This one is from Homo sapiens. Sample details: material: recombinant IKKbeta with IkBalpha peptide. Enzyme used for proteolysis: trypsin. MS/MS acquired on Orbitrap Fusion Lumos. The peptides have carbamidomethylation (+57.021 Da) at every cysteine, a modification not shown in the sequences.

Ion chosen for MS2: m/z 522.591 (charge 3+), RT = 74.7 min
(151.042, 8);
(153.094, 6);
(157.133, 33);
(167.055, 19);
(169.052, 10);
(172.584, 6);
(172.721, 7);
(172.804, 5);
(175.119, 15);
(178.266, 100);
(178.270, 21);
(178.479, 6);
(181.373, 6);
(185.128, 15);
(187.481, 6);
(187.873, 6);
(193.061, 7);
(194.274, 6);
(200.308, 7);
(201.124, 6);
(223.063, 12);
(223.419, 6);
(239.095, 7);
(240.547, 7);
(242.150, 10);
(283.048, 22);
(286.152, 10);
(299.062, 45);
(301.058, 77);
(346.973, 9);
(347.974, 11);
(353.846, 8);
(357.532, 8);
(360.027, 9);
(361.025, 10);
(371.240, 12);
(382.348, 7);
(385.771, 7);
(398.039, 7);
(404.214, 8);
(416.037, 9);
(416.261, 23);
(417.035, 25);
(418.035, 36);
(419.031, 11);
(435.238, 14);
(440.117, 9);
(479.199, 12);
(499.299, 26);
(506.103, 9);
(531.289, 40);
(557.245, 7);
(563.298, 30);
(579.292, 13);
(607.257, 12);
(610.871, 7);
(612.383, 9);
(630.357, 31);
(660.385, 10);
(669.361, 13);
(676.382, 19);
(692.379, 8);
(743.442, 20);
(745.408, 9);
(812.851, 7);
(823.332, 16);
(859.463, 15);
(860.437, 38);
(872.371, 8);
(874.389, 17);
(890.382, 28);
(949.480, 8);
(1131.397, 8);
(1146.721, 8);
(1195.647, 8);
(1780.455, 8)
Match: M[+15.9949]M[+15.9949]ALQTDIVDLQR
Match probability: 90%
Elemental formula: C64H112N18O23S2
Calculated monoisotopic mass: 1564.7589 Da
Matched intensity: 15%
Backbone bonds with an ion: 7 of 12
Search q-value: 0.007
Species: Homo sapiens
Observed mass: 1564.751 Da
Peaks accounted for: 531.289 y4, 630.357 y5, 416.261 y3, 743.442 y6, 823.332 b7, 175.119 y1, 479.199 b4, 607.257 b5, 286.152 y2-NH3